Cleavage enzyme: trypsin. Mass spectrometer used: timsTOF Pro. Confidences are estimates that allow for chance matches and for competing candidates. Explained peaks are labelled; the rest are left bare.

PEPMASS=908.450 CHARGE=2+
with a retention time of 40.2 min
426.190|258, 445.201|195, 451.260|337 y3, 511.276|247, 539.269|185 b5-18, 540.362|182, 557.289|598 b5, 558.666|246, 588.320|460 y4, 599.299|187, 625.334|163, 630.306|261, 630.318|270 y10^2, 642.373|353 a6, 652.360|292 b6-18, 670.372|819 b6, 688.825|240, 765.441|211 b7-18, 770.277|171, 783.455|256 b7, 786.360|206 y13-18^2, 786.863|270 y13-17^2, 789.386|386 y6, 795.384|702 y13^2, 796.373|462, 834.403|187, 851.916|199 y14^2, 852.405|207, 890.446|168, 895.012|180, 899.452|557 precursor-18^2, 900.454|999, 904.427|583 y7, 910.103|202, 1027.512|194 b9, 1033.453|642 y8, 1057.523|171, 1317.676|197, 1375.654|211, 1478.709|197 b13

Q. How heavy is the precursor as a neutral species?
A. 1814.885 Da, where the mass equals 2 times (m/z − 1.00728).

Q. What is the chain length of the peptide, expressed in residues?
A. 15 residues.

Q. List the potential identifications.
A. ILSQDLLEDNSHLYR (99%)